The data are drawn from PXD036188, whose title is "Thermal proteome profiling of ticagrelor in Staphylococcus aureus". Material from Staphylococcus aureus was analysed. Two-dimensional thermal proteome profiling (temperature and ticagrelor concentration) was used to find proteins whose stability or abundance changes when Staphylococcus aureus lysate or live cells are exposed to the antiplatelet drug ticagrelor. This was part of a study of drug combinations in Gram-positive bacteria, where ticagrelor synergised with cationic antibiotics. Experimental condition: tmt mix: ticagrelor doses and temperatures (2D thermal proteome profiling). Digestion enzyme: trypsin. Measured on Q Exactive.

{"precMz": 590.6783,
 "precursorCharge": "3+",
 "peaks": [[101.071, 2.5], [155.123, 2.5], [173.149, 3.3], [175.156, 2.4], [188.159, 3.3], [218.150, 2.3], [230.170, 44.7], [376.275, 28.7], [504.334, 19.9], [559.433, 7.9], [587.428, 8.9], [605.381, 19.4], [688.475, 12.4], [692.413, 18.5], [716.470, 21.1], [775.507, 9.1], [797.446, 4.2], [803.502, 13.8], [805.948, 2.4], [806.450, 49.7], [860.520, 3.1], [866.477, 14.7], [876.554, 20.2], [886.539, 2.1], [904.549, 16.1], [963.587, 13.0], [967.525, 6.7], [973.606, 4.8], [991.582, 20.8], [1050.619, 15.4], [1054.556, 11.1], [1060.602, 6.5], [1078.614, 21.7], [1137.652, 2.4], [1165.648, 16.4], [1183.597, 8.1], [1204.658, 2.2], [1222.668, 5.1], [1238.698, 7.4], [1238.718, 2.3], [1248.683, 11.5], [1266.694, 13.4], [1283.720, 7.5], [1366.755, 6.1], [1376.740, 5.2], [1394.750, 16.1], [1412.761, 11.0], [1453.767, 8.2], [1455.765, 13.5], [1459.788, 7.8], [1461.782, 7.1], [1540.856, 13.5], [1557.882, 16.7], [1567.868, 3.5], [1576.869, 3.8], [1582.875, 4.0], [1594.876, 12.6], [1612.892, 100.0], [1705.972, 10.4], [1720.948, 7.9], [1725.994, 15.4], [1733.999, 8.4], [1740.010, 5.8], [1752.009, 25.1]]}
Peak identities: {"376.275": "y1 +K[TMT6plex]", "504.334": "y2 +Q", "605.381": "y3 +T", "692.413": "y4 +S", "866.477": "y6 +SS", "967.525": "y7 +T", "1054.556": "y8 +S", "1183.597": "y9 +E", "587.428": "b1 +[TMT6plex]-K[TMT6plex]", "716.470": "b2 +E", "803.502": "b3 +S", "904.549": "b4 +T", "991.582": "b5 +S", "1078.614": "b6 +S", "1165.648": "b7 +S", "1266.694": "b8 +T", "1394.750": "b9 +Q", "886.539": "b4-H2O", "1060.602": "b6-H2O", "1248.683": "b8-H2O", "1376.740": "b9-H2O", "559.433": "a1", "688.475": "a2", "775.507": "a3", "876.554": "a4", "963.587": "a5", "1050.619": "a6", "1137.652": "a7", "1238.698": "a8", "1366.755": "a9", "101.071": "imm. Q", "230.170": "whole tag"}
Likeliest peptide: [TMT6plex]-K[TMT6plex]ESTSSSTQK[TMT6plex] (very high, 99%)
Chemical formula: C66[13C]12H135N16[15N]3O26; Calculated monoisotopic mass: 1769.0139 Da; Precursor error: -0.5 ppm; Bonds covered: 9 of 9; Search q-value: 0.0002; Order not fixed by the main ion series: none